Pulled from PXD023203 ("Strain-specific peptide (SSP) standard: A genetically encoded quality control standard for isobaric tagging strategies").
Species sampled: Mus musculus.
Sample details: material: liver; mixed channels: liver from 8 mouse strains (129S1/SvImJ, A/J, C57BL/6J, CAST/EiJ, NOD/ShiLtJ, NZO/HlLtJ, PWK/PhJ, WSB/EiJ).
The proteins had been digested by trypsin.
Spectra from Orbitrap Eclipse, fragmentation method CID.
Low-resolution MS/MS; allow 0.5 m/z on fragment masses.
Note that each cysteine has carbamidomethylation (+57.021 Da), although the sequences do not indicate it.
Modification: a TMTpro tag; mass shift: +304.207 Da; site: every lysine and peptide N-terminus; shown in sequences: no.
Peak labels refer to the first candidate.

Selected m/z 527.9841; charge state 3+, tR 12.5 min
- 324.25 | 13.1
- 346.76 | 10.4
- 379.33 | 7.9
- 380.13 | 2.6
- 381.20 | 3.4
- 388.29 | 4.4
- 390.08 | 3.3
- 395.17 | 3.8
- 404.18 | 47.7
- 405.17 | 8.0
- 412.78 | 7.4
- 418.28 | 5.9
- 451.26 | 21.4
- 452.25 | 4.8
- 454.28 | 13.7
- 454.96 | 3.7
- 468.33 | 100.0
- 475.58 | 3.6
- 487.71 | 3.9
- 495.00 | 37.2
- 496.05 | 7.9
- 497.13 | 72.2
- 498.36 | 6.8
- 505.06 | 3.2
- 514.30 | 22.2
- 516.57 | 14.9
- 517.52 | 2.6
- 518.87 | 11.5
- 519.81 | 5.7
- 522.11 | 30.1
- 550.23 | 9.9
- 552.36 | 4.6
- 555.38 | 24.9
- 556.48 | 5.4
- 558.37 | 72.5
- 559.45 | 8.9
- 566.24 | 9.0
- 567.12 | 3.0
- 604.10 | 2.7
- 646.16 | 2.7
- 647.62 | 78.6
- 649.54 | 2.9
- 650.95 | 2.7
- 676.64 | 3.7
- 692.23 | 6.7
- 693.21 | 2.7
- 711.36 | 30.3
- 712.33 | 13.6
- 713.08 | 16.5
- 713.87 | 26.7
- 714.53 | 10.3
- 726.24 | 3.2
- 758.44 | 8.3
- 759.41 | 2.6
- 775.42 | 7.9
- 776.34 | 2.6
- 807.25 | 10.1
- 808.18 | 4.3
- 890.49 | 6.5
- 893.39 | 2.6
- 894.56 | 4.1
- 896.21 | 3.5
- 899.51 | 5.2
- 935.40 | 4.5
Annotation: 451.26 [y_1], 550.23 [y_2], 647.62 [y_3], 324.25 [y_3^2], 775.42 [y_4], 388.29 [y_4^2], 890.49 [y_5], 514.30 [y_6^2], 418.28 [b_1], 555.38 [b_2], 692.23 [b_3], 346.76 [b_3^2], 807.25 [b_4], 404.18 [b_4^2], 935.40 [b_5], 468.33 [b_5^2], 516.57 [b_6^2], 566.24 [b_7^2], 758.44 [y_4-17], 522.11 [parent-18^3], 452.25 [y_1 iso1], 556.48 [b_2 iso1], 693.21 [b_3 iso1], 759.41 [y_4-17 iso1], 776.34 [y_4 iso1], 808.18 [b_4 iso1]
Top hit: IHHDQPVK
Estimated confidence: almost certain
Molecular formula: C59[13C]14H118N16[15N]4O18 | Theoretical neutral mass: 1580.9284 Da | Error: +1.3 ppm | Explained intensity: 52% | Bond coverage: 7 of 7 | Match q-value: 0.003 | Neutral mass: 1580.930 Da | Order not shown by the fragments: none